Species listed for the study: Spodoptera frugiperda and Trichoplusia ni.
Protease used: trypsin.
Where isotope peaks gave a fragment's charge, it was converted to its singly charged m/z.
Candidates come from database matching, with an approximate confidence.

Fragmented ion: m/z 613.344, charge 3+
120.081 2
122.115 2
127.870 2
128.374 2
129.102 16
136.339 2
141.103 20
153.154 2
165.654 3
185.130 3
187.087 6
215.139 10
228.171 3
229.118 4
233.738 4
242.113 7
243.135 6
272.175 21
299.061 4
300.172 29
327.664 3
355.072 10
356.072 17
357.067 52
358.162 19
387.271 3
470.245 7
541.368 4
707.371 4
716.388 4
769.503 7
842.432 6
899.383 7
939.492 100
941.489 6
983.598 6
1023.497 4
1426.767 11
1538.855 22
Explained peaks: y8 (939.49); b2 (300.17); y14 (1538.86); a2 (272.18); y8++ (470.25); y7 (842.43); internal-DL (229.12); internal-IA (185.13); y3 (387.27); internal-VK (228.17)
Likeliest peptide: LWIASTVKPPDQDLVR (probable)
PTMs: none
Matched intensity: 45%
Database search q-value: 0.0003
Protein match: Activating signal cointegrator 1-like (LOC113505533, A0A7E5WU77)
Organism: Trichoplusia ni
Precursor neutral mass: 1837.010 Da